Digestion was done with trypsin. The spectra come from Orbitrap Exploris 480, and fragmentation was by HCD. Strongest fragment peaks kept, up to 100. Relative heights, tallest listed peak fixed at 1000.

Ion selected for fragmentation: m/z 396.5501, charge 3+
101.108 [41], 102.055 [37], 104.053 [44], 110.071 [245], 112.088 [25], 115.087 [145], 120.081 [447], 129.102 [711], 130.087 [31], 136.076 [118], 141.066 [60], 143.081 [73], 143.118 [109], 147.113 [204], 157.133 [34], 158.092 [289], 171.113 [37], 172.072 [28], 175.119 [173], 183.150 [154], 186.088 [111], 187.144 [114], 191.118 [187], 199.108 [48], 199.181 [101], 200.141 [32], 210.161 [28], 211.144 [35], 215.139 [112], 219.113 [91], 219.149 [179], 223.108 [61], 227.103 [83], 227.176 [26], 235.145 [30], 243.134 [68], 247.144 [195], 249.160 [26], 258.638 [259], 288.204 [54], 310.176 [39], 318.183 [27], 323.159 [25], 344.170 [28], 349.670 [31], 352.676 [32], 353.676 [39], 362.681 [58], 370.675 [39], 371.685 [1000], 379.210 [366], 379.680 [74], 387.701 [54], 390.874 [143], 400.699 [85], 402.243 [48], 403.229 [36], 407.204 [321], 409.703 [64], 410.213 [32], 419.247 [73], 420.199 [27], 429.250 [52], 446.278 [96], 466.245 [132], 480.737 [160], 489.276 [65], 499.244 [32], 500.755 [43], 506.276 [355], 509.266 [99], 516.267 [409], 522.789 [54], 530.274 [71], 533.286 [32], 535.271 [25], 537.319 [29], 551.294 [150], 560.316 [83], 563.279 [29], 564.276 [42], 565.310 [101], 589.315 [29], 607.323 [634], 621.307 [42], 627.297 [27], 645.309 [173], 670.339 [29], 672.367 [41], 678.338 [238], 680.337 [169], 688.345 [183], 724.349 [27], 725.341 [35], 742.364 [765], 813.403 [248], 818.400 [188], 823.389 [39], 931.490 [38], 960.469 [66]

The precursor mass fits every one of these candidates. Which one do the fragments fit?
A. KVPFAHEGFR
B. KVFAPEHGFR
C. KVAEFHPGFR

Answer B: KVFAPEHGFR.

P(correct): 99%
Assigned peaks: a1 at 101.11; imm E at 102.06; imm H at 110.07; imm R-17 at 112.09; imm F at 120.08; y1-17 at 158.09; y1 at 175.12; int(FA-28) at 191.12; int(PE-28) at 199.11; b2-18 at 210.16; b2-17 at 211.14; int(FA) at 219.11; int(VF-28) at 219.15; int(PE) at 227.10; int(VF) at 247.14; y4^2+ at 258.64; int(VFA) at 318.18; y5^2+ at 323.16; y6-18^2+ at 362.68; y6^2+ at 371.69; y3 at 379.21; p-17^3+ at 390.87; y7^2+ at 407.20; b4-17 at 429.25; b4 at 446.28; y8^2+ at 480.74; y4-17 at 499.24; y4 at 516.27; y9^2+ at 530.27; y5-18 at 627.30; y5 at 645.31; b6 at 672.37; y6-18 at 724.35; y6-17 at 725.34; y6 at 742.36; y7 at 813.40; y8 at 960.47